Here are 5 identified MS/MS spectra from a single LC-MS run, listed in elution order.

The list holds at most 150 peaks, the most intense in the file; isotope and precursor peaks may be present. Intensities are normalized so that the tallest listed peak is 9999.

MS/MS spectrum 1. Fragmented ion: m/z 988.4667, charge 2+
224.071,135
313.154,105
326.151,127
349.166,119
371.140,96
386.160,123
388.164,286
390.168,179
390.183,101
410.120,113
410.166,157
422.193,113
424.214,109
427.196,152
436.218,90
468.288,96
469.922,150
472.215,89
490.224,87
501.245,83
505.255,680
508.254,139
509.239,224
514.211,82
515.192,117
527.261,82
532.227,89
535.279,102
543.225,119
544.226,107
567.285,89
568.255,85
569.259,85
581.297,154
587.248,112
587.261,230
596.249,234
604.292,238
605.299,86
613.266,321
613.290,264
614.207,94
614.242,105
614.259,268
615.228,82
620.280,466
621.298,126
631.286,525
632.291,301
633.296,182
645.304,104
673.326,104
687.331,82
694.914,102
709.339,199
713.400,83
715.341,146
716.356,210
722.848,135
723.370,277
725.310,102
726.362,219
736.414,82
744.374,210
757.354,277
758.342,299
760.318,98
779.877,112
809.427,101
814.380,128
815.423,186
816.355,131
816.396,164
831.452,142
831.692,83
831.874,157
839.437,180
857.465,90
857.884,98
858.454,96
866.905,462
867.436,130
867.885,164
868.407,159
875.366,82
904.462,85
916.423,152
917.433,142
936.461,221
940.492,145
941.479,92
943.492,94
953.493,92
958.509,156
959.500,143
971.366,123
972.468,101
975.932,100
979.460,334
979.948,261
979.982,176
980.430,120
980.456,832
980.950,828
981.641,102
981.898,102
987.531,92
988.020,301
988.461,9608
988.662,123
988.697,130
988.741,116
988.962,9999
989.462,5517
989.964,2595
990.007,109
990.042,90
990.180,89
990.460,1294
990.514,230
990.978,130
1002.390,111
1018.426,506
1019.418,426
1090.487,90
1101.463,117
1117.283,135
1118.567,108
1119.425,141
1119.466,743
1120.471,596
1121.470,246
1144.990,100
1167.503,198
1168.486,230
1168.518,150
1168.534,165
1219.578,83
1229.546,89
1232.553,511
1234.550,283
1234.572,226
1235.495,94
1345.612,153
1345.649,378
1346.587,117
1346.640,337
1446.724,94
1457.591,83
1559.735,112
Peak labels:
349.166: y2
505.255: y4
620.280: y5
757.354: y6
1018.426: y8
1119.466: y9
1232.553: y10
1345.649: y11
673.326: y11++
722.848: y12++
779.877: y13++
866.905: y14++
916.423: y15++
532.227: b5
631.286: b6
744.374: b7
857.465: b8
958.509: b9
1219.578: b11
814.380: b15++
1101.463: y9-H2O
857.884: y14-H2O++
514.211: b5-H2O
515.192: b5-NH3
613.266: b6-H2O
614.259: b6-NH3
726.362: b7-H2O
839.437: b8-H2O
940.492: b9-H2O
941.479: b9-NH3
979.460: prec-H2O++
979.948: prec-NH3++
988.461: prec++
388.164: int VC[Propionamide]N
632.291: b6 isotope
633.296: b6 2nd isotope
1120.471: y9 isotope
1121.470: y9 2nd isotope
First choice: GSVC[Propionamide]NVLLTSC[Propionamide]HDGVC[Propionamide]R
Probability: 0.99
Alternatives: nothing close
Protein's organism: Homo sapiens

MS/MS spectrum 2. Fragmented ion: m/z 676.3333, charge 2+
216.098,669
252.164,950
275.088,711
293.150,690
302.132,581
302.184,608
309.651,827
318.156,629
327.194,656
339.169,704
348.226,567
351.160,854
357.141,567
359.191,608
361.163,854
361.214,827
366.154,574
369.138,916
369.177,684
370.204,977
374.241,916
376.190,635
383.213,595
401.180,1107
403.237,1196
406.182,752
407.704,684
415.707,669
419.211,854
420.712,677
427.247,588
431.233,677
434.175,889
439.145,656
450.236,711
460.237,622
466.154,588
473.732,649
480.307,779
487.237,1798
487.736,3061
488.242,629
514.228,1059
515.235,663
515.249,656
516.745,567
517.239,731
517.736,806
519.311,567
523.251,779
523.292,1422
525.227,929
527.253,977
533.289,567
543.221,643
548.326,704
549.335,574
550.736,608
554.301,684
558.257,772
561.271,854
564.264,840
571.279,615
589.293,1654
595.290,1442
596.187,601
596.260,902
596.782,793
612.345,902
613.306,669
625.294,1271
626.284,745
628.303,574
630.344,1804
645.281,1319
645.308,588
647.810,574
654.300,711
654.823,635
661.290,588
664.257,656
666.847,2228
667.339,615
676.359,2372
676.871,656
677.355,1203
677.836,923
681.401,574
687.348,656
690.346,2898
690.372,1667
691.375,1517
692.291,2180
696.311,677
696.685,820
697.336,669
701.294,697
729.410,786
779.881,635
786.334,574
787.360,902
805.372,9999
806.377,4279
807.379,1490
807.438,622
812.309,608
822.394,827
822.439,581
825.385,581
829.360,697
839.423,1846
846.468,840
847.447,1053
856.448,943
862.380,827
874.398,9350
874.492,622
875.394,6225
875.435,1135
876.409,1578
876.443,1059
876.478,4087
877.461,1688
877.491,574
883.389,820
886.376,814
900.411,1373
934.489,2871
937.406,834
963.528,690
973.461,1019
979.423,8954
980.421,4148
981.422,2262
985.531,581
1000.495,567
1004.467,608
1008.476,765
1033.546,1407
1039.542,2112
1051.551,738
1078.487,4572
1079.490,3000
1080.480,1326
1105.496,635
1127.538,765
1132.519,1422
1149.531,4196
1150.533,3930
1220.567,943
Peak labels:
431.233: b4
589.293: b6
690.346: b7
805.372: b8
979.423: b9
1078.487: b10
1149.531: b11
1220.567: b12
571.279: b6-H2O
787.360: b8-H2O
403.237: a4
667.339: prec-H2O++
806.377: b8 isotope
807.379: b8 2nd isotope
980.421: b9 isotope
981.422: b9 2nd isotope
1079.490: b10 isotope
1150.533: b11 isotope
First choice: LPGYTGTDC[Propionamide]VAAL
Probability: 0.98
Alternatives: nothing close
Protein's organism: Homo sapiens

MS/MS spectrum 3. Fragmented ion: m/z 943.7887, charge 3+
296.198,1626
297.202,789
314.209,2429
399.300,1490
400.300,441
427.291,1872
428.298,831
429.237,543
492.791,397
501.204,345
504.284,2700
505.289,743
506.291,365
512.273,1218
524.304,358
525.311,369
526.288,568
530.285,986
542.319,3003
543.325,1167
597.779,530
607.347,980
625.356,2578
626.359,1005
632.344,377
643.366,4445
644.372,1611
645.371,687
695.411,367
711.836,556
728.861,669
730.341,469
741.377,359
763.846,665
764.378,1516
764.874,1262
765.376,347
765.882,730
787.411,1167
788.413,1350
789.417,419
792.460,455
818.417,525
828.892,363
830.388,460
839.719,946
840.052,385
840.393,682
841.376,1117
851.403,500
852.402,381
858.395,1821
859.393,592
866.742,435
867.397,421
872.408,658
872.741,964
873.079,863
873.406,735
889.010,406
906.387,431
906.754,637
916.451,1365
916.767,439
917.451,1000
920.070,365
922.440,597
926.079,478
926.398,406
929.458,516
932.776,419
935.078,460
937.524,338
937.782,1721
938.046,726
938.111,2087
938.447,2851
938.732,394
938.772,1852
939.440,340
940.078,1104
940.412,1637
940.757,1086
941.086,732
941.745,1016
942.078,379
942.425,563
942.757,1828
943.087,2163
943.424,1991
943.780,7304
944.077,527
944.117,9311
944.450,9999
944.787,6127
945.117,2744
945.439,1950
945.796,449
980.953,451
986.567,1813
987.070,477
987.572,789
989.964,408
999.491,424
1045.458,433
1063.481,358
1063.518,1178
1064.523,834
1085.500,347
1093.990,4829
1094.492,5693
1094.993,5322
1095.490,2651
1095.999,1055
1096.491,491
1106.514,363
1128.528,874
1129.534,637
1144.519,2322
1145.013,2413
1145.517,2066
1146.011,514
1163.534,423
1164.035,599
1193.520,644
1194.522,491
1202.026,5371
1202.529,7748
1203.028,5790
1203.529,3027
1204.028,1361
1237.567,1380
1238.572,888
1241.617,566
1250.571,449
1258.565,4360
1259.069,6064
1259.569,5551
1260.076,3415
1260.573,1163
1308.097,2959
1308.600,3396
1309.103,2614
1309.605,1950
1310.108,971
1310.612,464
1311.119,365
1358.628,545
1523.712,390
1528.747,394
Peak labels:
504.284: y4
632.344: y5
818.417: y6
1106.514: y8
1045.458: y17++
1093.990: y18++
1144.519: y19++
1202.026: y20++
1258.565: y21++
1308.097: y22++
872.408: y22+++
1358.628: y23++
314.209: b3
427.291: b4
542.319: b5
643.366: b6
1163.534: b20++
906.387: y14-NH3++
1193.520: y20-NH3++
296.198: b3-H2O
524.304: b5-H2O
625.356: b6-H2O
937.782: prec-H2O+++
943.780: prec+++
429.237: int TVID
428.298: b4 isotope
505.289: y4 isotope
506.291: y4 2nd isotope
543.325: b5 isotope
626.359: b6-H2O isotope
644.372: b6 isotope
645.371: b6 2nd isotope
872.741: y22+++ isotope
873.079: y22+++ 2nd isotope
873.406: y22+++ 3rd isotope
938.111: prec-H2O+++ isotope
938.447: prec-H2O+++ 2nd isotope
944.117: prec+++ isotope
944.450: prec+++ 2nd isotope
944.787: prec+++ 3rd isotope
1094.492: y18++ isotope
1094.993: y18++ 2nd isotope
1095.490: y18++ 3rd isotope
1145.013: y19++ isotope
1145.517: y19++ 2nd isotope
1146.011: y19++ 3rd isotope
1164.035: b20++ isotope
1202.529: y20++ isotope
1203.028: y20++ 2nd isotope
1203.529: y20++ 3rd isotope
1259.069: y21++ isotope
1259.569: y21++ 2nd isotope
1260.076: y21++ 3rd isotope
1308.600: y22++ isotope
1309.103: y22++ 2nd isotope
1309.605: y22++ 3rd isotope
First choice: LTVIDTPGFGDHINNENC[Propionamide]WQPIM[Oxidation]K
Probability: 0.90
Alternatives: nothing close
Protein's organism: Homo sapiens

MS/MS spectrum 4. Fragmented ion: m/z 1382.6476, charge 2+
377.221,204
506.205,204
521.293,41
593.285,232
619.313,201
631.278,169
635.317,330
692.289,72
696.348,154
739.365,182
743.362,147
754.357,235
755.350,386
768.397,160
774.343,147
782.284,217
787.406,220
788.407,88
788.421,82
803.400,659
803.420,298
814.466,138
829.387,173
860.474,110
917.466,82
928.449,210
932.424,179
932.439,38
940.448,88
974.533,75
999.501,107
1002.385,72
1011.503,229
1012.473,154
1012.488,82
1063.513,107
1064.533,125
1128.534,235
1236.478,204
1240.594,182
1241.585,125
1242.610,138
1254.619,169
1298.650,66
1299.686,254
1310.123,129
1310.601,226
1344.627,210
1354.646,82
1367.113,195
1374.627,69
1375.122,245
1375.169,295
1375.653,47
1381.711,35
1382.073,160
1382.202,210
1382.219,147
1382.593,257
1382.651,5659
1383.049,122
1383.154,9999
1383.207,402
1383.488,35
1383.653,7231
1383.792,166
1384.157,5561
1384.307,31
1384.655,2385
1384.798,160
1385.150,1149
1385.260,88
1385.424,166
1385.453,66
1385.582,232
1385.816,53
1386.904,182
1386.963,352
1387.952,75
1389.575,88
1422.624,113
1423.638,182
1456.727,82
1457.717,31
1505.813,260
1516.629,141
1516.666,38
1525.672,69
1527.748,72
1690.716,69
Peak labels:
377.221: y3
619.313: y5
787.406: y7
1063.513: y9
1422.624: y12
829.387: b7
928.449: b8
999.501: b9
1128.534: b10
1456.727: b13
1527.748: b14
1382.651: prec++
788.407: y7 isotope
1383.154: prec++ isotope
1383.653: prec++ 2nd isotope
1384.157: prec++ 3rd isotope
1423.638: y12 isotope
First choice: AYHEQLSVAEITNAC[Propionamide]FEPANQMVK
Probability: 0.90
Alternatives: nothing close

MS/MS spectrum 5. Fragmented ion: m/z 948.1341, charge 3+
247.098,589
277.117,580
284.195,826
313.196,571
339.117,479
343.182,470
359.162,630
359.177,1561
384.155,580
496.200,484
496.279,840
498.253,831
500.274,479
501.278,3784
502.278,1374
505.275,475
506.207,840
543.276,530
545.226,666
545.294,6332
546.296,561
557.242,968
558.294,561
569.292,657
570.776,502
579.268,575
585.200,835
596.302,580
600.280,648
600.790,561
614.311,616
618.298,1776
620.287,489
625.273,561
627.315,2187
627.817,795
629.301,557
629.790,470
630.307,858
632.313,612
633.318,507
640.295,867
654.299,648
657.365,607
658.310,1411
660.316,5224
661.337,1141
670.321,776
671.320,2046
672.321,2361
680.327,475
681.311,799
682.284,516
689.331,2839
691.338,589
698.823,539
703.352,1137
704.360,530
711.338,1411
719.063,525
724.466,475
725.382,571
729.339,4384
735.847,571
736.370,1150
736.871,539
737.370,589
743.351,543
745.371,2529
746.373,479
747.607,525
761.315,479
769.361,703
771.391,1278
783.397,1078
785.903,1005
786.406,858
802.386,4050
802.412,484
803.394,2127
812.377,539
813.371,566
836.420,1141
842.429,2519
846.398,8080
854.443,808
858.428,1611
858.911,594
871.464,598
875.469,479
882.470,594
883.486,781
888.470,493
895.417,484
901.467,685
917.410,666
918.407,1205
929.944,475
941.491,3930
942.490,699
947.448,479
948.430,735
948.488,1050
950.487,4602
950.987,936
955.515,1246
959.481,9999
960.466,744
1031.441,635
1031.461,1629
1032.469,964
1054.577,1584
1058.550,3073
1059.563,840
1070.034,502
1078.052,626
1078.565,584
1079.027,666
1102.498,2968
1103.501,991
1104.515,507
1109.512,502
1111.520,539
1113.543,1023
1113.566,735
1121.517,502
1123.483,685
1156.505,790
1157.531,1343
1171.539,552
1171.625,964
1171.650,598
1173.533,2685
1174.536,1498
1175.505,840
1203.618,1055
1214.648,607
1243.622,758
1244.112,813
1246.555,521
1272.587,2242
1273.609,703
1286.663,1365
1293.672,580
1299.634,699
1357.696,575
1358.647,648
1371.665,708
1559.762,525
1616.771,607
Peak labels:
501.278: y4
745.371: y6
802.386: y7
917.410: y8
1031.461: y9
1102.498: y10
1173.533: y11
1272.587: y12
1371.665: y13
359.177: b3
618.298: b6
689.331: b7
1358.647: b13
630.307: y5-H2O
1156.505: y11-NH3
600.280: b6-H2O
671.320: b7-H2O
769.361: b8-NH3
661.337: a7
384.155: int NDGP
557.242: int PLDGC[Propionamide]
670.321: int PLDGC[Propionamide]I
502.278: y4 isotope
746.373: y6 isotope
803.394: y7 isotope
1032.469: y9 isotope
1103.501: y10 isotope
1174.536: y11 isotope
First choice: NMITGTAPLDGC[Propionamide]ILVVAANDGPM[Oxidation]PQTR
Probability: 0.99
Alternatives: nothing close
Protein's organism: Homo sapiens

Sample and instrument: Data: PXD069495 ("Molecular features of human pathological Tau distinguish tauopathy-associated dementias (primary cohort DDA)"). Species: Homo sapiens. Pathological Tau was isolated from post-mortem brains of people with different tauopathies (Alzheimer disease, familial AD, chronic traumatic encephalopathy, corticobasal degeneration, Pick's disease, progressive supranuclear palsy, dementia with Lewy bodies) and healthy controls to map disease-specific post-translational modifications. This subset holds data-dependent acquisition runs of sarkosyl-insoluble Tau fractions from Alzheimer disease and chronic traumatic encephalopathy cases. Sample details: material: cerebral cortex; clinical group: chronic traumatic encephalopathy; extract: sarkosyl-insoluble fraction. Proteins were digested with trypsin. Which instrument? timsTOF Pro.